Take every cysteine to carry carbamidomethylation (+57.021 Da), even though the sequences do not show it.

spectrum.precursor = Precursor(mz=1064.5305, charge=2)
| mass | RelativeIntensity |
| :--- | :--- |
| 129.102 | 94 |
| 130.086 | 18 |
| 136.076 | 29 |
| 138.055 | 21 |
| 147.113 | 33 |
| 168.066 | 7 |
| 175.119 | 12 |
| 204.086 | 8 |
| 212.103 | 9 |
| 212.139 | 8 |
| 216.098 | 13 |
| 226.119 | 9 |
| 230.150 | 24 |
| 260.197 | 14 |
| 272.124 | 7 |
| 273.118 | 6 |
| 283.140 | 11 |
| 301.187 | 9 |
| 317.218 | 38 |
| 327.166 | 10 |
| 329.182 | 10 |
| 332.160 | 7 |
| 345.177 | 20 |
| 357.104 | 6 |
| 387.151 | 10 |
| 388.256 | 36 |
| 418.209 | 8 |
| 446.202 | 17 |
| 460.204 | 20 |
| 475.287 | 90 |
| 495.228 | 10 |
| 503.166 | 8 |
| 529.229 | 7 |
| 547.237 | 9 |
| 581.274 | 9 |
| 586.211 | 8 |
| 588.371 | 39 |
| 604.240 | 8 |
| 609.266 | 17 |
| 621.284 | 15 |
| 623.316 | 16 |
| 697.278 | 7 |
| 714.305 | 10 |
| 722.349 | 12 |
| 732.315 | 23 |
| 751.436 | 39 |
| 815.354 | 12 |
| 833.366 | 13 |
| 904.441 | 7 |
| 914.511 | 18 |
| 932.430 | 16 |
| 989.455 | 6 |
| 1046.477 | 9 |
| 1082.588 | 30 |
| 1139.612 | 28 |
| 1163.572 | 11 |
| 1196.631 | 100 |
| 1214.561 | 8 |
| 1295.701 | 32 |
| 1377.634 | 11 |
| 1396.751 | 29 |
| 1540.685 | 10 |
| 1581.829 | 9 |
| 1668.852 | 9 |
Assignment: TKDDSGQTVGGPAYYISAGLK
Match confidence: very high, 99%
PTMs: none
Monoisotopic mass: 2127.0484 Da
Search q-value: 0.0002
From protein: Amino acid carrier family protein (TDE_1259, Q73N96)
Protein positions: 131-151
Residues the ladder does not order: T1-K2, G6-Q7, P12-A13
Annotation:
147.113  y1
260.197  y2
317.218  y3
388.256  y4
475.287  y5
588.371  y6
751.436  y7
1082.588  y10
1139.612  y11
1196.631  y12
1295.701  y13
1396.751  y14
1581.829  y16
1668.852  y17
230.150  b2
345.177  b3
460.204  b4
547.237  b5
732.315  b7
833.366  b8
932.430  b9
989.455  b10
495.228  b10^2
1046.477  b11
1214.561  b13
1377.634  b14
1540.685  b15
129.102  y1-H2O
130.086  y1-NH3
212.139  b2-H2O
327.166  b3-H2O
529.229  b5-H2O
714.305  b7-H2O
815.354  b8-H2O
904.441  a9
212.103  internal GGP
216.098  internal SAG
226.119  internal GPA
273.118  internal SGQ
283.140  internal GGPA
329.182  internal QTV
332.160  internal PAY
136.076  Imm-Y

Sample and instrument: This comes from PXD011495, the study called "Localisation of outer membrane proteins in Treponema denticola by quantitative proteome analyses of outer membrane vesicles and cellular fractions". Taxonomy: Treponema denticola ATCC 35405. The sample: strain: ATCC 35405. The proteins had been digested by trypsin. What were the spectra measured on? Q Exactive.